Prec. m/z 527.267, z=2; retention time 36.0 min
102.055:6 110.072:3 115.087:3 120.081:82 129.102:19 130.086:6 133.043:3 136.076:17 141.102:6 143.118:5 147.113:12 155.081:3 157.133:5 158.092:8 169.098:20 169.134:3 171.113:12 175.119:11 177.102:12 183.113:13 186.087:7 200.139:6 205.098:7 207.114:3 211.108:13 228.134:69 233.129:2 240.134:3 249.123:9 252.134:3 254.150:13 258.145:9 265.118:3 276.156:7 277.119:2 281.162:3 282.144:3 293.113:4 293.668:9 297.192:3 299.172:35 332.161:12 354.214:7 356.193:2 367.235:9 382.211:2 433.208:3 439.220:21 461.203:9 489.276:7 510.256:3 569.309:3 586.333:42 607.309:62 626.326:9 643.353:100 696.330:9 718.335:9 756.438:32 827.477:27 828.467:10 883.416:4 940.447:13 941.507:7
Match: IGFEPAYEK
ID confidence: 95%
Could also be: none
Elemental formula: C50H72N10O15; Theoretical neutral mass: 1052.5179 Da; Bond coverage: 7 of 8; Observed mass: 1052.519 Da
Marked peaks:
102.055  Imm-E
120.081  Imm-F
129.102  y1-H2O
130.086  y1-NH3
136.076  Imm-Y
143.118  a2
147.113  y1
171.113  b2
258.145  y2-H2O
276.156  y2
332.161  PAY internal
433.208  y7-H2O++
439.220  y3
461.203  EPAY internal
510.256  y4
607.309  y5
718.335  y6-H2O
883.416  y7
940.447  y8
Further peaks fit a co-eluting peptide: LNALGPGGLSR, 2+, precursor 527.80. Ions: y1 175.119, b2 228.134, b3 299.172, y5 489.276, y6 586.333, y7 643.353, y8 756.438, y9 827.477

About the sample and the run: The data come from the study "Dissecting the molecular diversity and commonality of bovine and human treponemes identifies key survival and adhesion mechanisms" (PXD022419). The sample: organism: Treponema pedis; material: cell pellet. Proteolysis was carried out with trypsin. Acquisition instrument: Q Exactive.